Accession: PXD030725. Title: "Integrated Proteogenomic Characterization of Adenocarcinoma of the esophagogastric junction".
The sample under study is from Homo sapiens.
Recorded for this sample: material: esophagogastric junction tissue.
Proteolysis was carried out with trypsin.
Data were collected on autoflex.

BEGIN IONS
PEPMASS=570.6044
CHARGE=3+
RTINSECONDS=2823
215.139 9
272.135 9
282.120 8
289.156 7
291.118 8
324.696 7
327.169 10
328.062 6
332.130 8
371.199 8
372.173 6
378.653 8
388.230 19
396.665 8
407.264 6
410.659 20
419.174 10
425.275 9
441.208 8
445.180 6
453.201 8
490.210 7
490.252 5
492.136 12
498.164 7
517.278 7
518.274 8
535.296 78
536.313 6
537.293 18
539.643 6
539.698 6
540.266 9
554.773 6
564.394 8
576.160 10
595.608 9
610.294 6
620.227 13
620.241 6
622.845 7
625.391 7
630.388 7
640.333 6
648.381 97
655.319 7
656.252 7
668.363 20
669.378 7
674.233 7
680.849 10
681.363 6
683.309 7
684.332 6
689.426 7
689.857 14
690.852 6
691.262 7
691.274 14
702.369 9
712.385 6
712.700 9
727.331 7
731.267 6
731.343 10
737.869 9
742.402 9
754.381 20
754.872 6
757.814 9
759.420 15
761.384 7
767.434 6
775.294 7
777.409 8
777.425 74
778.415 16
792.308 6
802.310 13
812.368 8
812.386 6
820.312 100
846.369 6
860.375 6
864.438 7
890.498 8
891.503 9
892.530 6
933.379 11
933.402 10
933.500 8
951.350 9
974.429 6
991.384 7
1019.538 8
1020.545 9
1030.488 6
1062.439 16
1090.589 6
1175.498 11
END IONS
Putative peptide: SDEC[Carbamidomethyl]KAEIELFVNR
Probability: 99%
Modifications: carbamidomethylation on C4 | Chemical formula: C72H116N20O26S | Precursor error: -10.3 ppm | Share of listed intensity explained: 53% | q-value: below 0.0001 | Protein: Transmembrane 9 superfamily member 2 (TM9SF2, Q99805) | Location: 53-66 | Organism: Homo sapiens | Measured neutral mass: 1708.791 Da
Labelled peaks: 289.16 is y2+; 388.23 is y3+; 535.30 is y4+; 648.38 is y5+; 324.70 is y5++; 777.43 is y6+; 890.50 is y7+; 1019.54 is y8+; 1090.59 is y9+; 689.86 is y11++; 754.38 is y12++; 492.14 is b4+; 620.24 is b5+; 691.27 is b6+; 820.31 is b7+; 410.66 is b7++; 933.40 is b8+; 1062.44 is b9+; 272.14 is y2-NH3+; 371.20 is y3-NH3+; 518.27 is y4-NH3+; 759.42 is y6-H2O+; 537.29 is y9-NH3++; 680.85 is y11-H2O++; 674.23 is b6-NH3+; 802.31 is b7-H2O+; 372.17 is int(EIE); 1020.55 is y8+ isotope